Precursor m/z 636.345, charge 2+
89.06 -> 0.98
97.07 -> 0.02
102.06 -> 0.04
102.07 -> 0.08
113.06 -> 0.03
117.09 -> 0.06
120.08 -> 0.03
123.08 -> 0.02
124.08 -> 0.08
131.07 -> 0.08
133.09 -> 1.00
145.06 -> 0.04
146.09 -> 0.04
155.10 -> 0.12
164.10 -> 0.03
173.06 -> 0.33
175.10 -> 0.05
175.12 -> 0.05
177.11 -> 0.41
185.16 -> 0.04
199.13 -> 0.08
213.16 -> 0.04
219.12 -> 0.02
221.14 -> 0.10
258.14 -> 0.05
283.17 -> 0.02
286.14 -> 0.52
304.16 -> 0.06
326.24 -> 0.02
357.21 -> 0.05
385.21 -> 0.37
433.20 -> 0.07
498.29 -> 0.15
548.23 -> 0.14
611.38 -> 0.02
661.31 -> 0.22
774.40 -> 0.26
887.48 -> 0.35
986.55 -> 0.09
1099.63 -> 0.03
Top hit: (+43.01)-ELVLLLDEER [99%]
Theoretical neutral mass: 1270.6769 Da | Cleavages seen: 9 of 9 | Protein: Coiled-coil domain-containing protein 85C (CCDC85C, A6NKD9) | Taxon: Homo sapiens | Neutral mass: 1270.675 Da
Annotation:
175.12,y1+ +R
304.16,y2+ +E
433.20,y3+ +E
548.23,y4+ +D
661.31,y5+ +L
774.40,y6+ +L
887.48,y7+ +L
986.55,y8+ +V
1099.63,y9+ +L
173.06,b1+ +(+43.01)-E
286.14,b2+ +L
385.21,b3+ +V
498.29,b4+ +L
611.38,b5+ +L
145.06,a1+
258.14,a2+
357.21,a3+
185.16,int. LV-CO
213.16,int. LV
326.24,int. LVL
102.06,immonium E

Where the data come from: The sample derives from Homo sapiens. Sample conditions: strain: U2OS; extract: His10-SUMO-2 conjugate purification (denaturing). Protease: trypsin. Fragmentation by HCD.